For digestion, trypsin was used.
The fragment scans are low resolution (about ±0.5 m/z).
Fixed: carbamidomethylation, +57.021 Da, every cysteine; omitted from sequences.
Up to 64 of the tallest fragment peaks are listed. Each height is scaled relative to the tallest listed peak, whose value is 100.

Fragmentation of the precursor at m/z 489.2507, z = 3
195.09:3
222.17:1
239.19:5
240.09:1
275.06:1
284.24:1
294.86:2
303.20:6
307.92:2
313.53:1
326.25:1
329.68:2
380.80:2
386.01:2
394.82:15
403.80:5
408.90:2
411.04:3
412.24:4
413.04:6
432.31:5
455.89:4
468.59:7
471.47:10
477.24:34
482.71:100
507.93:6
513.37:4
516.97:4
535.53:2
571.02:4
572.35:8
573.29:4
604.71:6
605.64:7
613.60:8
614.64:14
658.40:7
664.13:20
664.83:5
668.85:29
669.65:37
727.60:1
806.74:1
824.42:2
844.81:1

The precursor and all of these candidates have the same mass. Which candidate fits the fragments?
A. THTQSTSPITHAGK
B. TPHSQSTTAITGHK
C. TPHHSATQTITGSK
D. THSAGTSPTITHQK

D, peptide THSAGTSPTITHQK. Compare the matched b and y ions: 9 for A, 4 for B, 1 for C and 14 for D.

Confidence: almost certain, 99%
Annotation: 412.24 = y3 +HQK, 513.37 = y4 +T, 824.42 = y7 +PTI, 535.53 = y10^2 +GTS, 571.02 = y11^2 +A, 614.64 = y12^2 +S, 239.19 = b2 +TH, 477.24 = b10^2